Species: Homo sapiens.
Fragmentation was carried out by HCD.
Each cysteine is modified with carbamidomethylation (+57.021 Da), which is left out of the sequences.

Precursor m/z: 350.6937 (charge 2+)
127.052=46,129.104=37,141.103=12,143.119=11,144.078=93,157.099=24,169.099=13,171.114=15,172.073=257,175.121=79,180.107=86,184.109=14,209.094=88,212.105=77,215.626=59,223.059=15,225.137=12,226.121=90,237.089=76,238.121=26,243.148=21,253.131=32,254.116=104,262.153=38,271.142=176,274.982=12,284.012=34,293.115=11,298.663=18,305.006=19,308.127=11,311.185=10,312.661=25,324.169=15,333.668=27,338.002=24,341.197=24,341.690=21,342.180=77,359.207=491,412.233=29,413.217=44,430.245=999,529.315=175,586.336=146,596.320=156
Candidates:
- NGVAPSR (near certain, 99%)
Formula: C28H49N11O10
Calculated monoisotopic mass: 699.3664 Da
Mass error: +9.2 ppm
Taxon: Homo sapiens
Order not shown by the fragments: none
Fragment annotation:
| m/z | ion |
|---|---|
| 175.121 | y1 |
| 262.153 | y2 |
| 359.207 | y3 |
| 430.245 | y4 |
| 215.626 | y4++ |
| 529.315 | y5 |
| 586.336 | y6 |
| 172.073 | b2 |
| 271.142 | b3 |
| 342.180 | b4 |
| 341.197 | y3-H2O |
| 412.233 | y4-H2O |
| 413.217 | y4-NH3 |
| 253.131 | b3-H2O |
| 254.116 | b3-NH3 |
| 324.169 | b4-H2O |
| 144.078 | a2 |
| 243.148 | a3 |
| 341.690 | parent-H2O++ |
| 129.104 | int GV-CO |
| 141.103 | int AP-CO |
| 143.119 | int VA-CO |
| 157.099 | int GV |
| 169.099 | int AP |
| 171.114 | int VA |